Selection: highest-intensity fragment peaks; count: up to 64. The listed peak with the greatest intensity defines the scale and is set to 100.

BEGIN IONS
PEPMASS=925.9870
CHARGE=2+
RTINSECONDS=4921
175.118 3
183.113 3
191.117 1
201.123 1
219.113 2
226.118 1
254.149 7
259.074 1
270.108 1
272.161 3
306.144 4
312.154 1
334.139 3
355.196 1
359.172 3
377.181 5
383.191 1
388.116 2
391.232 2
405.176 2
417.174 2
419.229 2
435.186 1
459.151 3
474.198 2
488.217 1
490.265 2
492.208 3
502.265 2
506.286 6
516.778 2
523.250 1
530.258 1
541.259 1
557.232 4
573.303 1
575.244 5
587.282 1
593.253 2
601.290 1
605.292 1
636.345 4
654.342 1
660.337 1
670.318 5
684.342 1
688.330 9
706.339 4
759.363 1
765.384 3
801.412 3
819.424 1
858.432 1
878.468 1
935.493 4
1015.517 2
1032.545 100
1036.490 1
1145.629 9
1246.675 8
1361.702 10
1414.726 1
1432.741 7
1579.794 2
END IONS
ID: ISAFADTIPGLEQYAVR
Estimated probability: 99%
Molecular formula: C84H131N21O26; Theoretical neutral mass: 1849.9574 Da; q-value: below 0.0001; Protein: T-complex protein 1 subunit theta (100116313, A0A7M7J578); Position in protein: 428-444; Protein's organism: Nasonia vitripennis; Residues whose order the peaks leave open: I1-S2, Q13-V16
Marked peaks: y(1) at 175.12, b(2)-H2O at 183.11, int. AF-CO at 191.12, b(2) at 201.12, int. AF at 219.11, b(3)-H2O at 254.15, b(3) at 272.16, int. SAF at 306.14, int. FAD at 334.14, int. SAFA at 377.18, a(4) at 391.23, int. AFAD at 405.18, b(4) at 419.23, int. FADT at 435.19, b(5) at 490.27, int. EQYA at 492.21, y(9)++ at 516.78, b(6)-H2O at 587.28, b(6) at 605.29, y(5) at 636.35, b(7)-H2O at 688.33, b(7) at 706.34, y(6) at 765.38, b(8)-H2O at 801.41, b(8) at 819.42, y(7) at 878.47, y(8) at 935.49, y(9)-NH3 at 1015.52, y(9) at 1032.55, y(10) at 1145.63, y(11) at 1246.68, y(12) at 1361.70, y(13)-H2O at 1414.73, y(13) at 1432.74

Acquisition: This one is from Nasonia vitripennis. Digestion enzyme: trypsin. Source instrument: Q Exactive HF.